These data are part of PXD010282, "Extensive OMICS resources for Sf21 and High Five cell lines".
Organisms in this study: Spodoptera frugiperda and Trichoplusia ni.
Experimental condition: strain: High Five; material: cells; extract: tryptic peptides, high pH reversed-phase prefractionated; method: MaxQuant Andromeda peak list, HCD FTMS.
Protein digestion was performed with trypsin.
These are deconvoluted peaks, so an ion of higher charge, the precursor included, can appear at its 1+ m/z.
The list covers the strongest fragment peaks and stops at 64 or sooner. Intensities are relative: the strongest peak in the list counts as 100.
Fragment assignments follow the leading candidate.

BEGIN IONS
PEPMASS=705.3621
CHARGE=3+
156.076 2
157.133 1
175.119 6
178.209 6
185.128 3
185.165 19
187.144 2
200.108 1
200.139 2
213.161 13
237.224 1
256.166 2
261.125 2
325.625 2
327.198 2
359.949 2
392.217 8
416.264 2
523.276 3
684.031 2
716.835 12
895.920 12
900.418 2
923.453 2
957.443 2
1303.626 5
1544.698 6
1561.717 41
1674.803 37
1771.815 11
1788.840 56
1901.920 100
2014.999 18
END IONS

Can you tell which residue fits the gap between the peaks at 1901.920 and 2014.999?
The two peaks differ by 113.079; this matches leucine or isoleucine (L/I), residue mass 113.084.

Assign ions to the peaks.
175.119 [y_1 +R], 416.264 [y_3 +IQ], 523.276 [y_8^2+], 1303.626 [y_10 +EE], 716.835 [y_11^2+ +E], 1561.717 [y_12 +E], 1674.803 [y_13 +I], 1788.840 [y_14 +N], 1901.920 [y_15 +L], 2014.999 [y_16 +L], 213.161 [b_2 +VL], 1544.698 [y_12-NH3], 1771.815 [y_14-NH3], 185.165 [a_2]

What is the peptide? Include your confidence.
VLLNIEEEESREQEIQR
Assignment confidence: very strong, 99%